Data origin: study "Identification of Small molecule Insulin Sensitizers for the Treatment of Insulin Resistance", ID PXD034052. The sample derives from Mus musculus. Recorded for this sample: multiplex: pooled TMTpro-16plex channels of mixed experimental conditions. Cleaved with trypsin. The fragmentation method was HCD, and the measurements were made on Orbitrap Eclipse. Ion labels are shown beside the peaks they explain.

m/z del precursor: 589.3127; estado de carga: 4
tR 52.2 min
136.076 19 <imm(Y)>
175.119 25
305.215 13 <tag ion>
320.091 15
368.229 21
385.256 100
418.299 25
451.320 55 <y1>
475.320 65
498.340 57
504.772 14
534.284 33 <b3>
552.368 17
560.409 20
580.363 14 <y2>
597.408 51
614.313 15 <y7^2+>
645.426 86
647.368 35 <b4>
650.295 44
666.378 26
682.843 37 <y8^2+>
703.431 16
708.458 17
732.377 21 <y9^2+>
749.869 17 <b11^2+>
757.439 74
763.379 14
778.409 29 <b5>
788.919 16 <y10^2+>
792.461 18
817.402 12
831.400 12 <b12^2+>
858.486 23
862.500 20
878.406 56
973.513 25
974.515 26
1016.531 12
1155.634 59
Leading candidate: [TMTpro]-GGDLMLVHYEGYLEK[TMTpro] with a sodium ion in place of a proton (+21.982 Da) (unlocalised)
Confidence: high, 90%
Source protein: Peptidyl-prolyl cis-trans isomerase FKBP14 (Fkbp14, P59024)
Taxon: Mus musculus
Neutral mass: 2353.222 Da